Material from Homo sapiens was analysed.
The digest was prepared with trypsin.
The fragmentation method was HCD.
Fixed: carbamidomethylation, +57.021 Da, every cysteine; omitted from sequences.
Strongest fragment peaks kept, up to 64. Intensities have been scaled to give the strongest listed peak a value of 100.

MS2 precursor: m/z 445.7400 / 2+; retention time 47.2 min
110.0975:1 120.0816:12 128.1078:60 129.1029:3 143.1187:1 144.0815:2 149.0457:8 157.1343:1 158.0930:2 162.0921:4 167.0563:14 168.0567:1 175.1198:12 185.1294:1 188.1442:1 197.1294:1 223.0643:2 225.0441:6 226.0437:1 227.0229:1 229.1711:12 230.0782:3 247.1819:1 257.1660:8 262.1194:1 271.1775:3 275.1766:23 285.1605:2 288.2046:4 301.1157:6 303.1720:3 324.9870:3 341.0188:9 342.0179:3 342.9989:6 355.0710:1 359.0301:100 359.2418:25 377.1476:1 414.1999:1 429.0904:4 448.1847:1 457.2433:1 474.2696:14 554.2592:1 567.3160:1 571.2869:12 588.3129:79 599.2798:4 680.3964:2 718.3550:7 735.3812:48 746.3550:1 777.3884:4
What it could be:
* (ac)-LFNDAIR (90%)
Mods: acetylation on the N-terminus | Formula: C40H63N11O12 | Monoisotopic mass: 889.4658 Da | Matched intensity: 61% | Observed mass: 889.465 Da
Ions assigned: immonium F 120.0816; a(1) 128.1078; int. AI-28 157.1343; y(1)-17 158.0930; y(1) 175.1198; int. AI 185.1294; int. ND 230.0782; int. FN 262.1194; y(2)-17 271.1775; a(2) 275.1766; b(2)-18 285.1605; y(2) 288.2046; int. NDA 301.1157; b(2) 303.1720; y(3) 359.2418; int. FND 377.1476; int. NDAI 414.1999; int. FNDA 448.1847; y(4)-17 457.2433; y(4) 474.2696; y(5)-17 571.2869; y(5) 588.3129; y(6)-17 718.3550; y(6) 735.3812